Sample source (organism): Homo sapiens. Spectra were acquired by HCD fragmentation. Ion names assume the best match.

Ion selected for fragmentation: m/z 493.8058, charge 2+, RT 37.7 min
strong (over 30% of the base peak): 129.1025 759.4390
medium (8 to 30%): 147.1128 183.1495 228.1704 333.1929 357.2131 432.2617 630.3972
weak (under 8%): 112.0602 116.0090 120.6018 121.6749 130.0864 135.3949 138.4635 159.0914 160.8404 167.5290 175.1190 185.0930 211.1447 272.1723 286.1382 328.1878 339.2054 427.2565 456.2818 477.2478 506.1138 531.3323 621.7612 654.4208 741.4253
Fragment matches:
147.1128 → y1
333.1929 → y2
432.2617 → y3
531.3323 → y4
630.3972 → y5
759.4390 → y6
228.1704 → b2
357.2131 → b3
456.2818 → b4
654.4208 → b6
129.1025 → y1-H2O
130.0864 → y1-NH3
741.4253 → y6-H2O
211.1447 → b2-NH3
339.2054 → b3-H2O
328.1878 → int(EVV)
427.2565 → int(EVVV)
159.0914 → imm W
Putative IDs:
  VKEVVVWK (confidence 0.99)
Modifications: none
Theoretical neutral mass: 985.5961 Da
Share of listed intensity explained: 88%
Source protein: Sorting nexin-15 (SNX15, Q9NRS6)
Order not shown by the fragments: V1-K2